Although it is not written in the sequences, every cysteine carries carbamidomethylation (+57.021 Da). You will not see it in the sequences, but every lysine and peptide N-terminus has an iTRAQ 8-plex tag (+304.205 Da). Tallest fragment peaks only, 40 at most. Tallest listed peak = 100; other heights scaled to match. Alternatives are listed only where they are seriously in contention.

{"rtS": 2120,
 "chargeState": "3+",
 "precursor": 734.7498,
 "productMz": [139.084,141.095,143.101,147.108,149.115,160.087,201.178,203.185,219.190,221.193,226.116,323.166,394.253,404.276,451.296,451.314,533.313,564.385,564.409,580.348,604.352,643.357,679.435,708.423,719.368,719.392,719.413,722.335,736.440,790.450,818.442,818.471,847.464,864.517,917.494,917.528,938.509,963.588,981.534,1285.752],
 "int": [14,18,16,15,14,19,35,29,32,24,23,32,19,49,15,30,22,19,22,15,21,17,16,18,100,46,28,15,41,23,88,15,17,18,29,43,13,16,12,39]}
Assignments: 451.314 (y1 +K) | 564.409 (y2 +L) | 679.435 (y3 +D) | 736.440 (y4 +G) | 864.517 (y5 +Q) | 963.588 (y6 +V) | 1285.752 (y9 +PPQ) | 404.276 (b1 +V) | 533.313 (b2 +E) | 604.352 (b3 +A) | 719.392 (b4 +D) | 818.442 (b5 +V) | 917.528 (b6 +V) | 719.413 (y4-NH3)
Putative IDs:
  VEADVVPPQVQGDLK, probability 99%
Formula: C84[13C]14H164N24[15N]2O30; Cleavages seen: 12 of 14; Source protein: AHNAK nucleoprotein 2 (Ahnak2, A0A7N9VR94); Observed mass: 2201.228 Da

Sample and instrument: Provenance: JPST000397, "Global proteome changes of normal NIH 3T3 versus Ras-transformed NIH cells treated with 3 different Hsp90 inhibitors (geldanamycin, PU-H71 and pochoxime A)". Source organism: Mus musculus. Digestion of the proteins employed trypsin. Source instrument: TripleTOF 5600.